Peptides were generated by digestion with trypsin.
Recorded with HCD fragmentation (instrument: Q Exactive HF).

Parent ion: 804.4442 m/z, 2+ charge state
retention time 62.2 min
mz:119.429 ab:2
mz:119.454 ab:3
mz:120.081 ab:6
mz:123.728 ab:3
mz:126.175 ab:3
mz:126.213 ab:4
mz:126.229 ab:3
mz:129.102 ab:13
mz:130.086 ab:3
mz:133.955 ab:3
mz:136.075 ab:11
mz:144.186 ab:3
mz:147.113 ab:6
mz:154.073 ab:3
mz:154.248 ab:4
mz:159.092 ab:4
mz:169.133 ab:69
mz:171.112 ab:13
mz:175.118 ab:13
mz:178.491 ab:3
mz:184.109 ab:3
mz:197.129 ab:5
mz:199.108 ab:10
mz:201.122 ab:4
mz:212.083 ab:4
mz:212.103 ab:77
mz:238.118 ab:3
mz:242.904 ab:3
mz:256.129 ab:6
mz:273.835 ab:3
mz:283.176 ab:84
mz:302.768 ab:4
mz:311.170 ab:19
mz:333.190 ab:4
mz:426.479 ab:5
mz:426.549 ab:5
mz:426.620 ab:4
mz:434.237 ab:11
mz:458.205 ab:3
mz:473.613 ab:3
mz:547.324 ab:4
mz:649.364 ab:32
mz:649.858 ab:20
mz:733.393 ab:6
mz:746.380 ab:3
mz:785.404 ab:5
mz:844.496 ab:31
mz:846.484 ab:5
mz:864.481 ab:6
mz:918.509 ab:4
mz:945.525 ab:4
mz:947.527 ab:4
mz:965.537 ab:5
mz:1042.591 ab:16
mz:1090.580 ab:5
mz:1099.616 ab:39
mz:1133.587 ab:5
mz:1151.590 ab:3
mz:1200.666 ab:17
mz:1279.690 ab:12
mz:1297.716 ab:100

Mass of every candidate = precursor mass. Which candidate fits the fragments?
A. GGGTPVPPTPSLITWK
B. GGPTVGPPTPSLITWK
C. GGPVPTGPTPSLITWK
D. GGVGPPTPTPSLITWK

C fits best. Matched ions (b and y): 7 for A, 8 for B, 13 for C and 7 for D.

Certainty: 99%
Ion assignments: 129.102 [y1-H2O] | 130.086 [y1-NH3] | 147.113 [y1] | 159.092 [imm W] | 169.133 [internal PV-CO] | 171.112 [internal PT-CO] | 184.109 [a3] | 197.129 [internal PV] | 199.108 [internal PT] | 201.122 [internal SL] | 212.103 [b3] | 238.118 [internal PTG-H2O] | 256.129 [internal PTG] | 283.176 [a4] | 311.170 [b4] | 333.190 [y2] | 434.237 [y3] | 547.324 [y4] | 649.364 [y12²⁺] | 746.380 [b9-H2O] | 844.496 [y7] | 945.525 [y8] | 1042.591 [y9] | 1099.616 [y10] | 1200.666 [y11] | 1279.690 [y12-H2O] | 1297.716 [y12]